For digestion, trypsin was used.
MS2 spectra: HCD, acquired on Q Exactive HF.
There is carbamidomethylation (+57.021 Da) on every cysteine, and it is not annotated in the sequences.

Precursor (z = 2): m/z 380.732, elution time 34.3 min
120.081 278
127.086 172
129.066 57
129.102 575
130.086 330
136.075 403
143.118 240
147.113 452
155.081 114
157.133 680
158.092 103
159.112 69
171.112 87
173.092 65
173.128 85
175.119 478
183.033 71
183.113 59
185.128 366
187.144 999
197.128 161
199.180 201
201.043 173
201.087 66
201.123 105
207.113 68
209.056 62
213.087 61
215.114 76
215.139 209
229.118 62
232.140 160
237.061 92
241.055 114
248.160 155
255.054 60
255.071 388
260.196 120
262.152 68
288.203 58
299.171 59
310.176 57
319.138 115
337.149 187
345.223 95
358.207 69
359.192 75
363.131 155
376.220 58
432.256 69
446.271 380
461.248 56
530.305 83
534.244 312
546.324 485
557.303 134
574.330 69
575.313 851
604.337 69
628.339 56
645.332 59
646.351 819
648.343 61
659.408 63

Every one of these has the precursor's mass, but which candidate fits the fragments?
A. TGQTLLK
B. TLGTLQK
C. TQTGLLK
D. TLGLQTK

Which one? D, TLGLQTK. The matched b and y ions number 3 for A, 4 for B, 3 for C and 6 for D.

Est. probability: 95%
Peak identities:
- y1-H2O, 129.10
- y1-NH3, 130.09
- y1, 147.11
- a2, 187.14
- b2-H2O, 197.13
- b2, 215.14
- y2, 248.16
- int. GLQ, 299.17
- y3-H2O, 358.21
- y3-NH3, 359.19
- y3, 376.22
- y5, 546.32
- y6, 659.41